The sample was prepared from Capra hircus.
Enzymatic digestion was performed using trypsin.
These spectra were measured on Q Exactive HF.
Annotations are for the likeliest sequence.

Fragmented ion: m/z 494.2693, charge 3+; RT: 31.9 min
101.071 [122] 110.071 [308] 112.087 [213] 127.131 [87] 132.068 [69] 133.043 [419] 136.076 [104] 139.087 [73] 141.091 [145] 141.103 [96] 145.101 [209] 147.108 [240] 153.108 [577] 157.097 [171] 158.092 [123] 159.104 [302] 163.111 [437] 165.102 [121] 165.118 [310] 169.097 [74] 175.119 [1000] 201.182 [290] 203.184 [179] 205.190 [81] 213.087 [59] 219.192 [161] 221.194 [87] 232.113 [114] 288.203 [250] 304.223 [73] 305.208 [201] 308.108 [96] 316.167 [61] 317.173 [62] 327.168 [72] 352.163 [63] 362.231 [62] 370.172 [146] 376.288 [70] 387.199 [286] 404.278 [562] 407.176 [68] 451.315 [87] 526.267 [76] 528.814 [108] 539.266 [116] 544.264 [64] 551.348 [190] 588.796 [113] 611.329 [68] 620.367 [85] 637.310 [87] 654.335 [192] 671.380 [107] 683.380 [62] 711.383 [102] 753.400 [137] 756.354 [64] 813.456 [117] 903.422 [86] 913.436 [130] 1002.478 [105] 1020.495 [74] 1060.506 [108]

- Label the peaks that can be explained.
  - y1, 175.119
- y3, 387.199
- y8^2+, 539.266
- b1, 404.278
- b2, 551.348
- b3, 711.383
- y1-NH3, 158.092
- y3-NH3, 370.172
- y4-NH3, 526.267
- y5-NH3, 654.335
- y6-NH3, 753.400
- y7-NH3, 913.436
- y8-NH3, 1060.506
- a1, 376.288
- a3, 683.380
- int(FC[Carbamidomethyl]V), 407.176
- int(C[Carbamidomethyl]VQR), 544.264
- Q immonium, 101.071
- R-NH3 immonium, 112.087
- C(cam) immonium, 133.043

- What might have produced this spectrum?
  1) [iTRAQ8plex]-VFC[Carbamidomethyl]VQRPDR (probable)

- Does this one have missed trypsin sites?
  No, none.